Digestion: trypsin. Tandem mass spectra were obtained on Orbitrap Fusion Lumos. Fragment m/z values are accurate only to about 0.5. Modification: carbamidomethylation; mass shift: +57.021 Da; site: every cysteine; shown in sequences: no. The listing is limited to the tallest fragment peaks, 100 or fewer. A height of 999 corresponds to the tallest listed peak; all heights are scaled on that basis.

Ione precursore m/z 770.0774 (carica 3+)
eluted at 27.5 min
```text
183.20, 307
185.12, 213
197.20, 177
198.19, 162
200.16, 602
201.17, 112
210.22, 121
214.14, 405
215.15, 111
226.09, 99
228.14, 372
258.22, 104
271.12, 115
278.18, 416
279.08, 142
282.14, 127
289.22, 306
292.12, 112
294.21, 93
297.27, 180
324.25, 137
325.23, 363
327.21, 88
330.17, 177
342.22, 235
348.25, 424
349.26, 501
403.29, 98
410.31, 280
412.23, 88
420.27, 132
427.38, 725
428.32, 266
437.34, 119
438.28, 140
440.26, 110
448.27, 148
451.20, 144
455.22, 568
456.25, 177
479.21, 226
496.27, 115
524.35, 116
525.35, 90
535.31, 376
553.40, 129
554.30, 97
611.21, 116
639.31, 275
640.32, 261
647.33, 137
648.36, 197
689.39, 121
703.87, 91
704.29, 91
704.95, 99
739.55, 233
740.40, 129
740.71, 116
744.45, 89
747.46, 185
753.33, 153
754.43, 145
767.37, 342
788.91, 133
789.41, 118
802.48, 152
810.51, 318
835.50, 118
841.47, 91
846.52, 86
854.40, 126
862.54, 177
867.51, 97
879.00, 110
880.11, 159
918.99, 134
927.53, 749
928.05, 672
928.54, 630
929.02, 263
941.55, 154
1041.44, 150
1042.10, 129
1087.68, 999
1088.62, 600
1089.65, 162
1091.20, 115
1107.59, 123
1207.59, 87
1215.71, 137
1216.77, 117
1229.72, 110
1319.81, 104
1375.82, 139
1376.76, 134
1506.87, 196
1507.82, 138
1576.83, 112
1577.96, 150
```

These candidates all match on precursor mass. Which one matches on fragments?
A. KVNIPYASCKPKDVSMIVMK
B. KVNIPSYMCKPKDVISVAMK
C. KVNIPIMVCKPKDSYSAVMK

B
b and y ions that find a matching peak: 9 for A, 23 for B and 12 for C.

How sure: secure, 99%
Ion assignments:
ion	m/z
a2	200.16
b2	228.14
y2	278.18
b3-H2O	324.25
b3	342.22
y3	349.26
b4-H2O	437.34
b4-NH3	438.28
y4	448.27
b4	455.22
b4+i	456.25
a5	524.35
y5	535.31
b6	639.31
y6	648.36
y7	747.46
b7	802.48
y14²⁺	835.50
y8	862.54
y16²⁺	927.53
y10	1087.68
y10+i	1088.62
y11	1215.71
y11+i	1216.77
y12	1375.82
y12+i	1376.76
y13	1506.87
y13+i	1507.82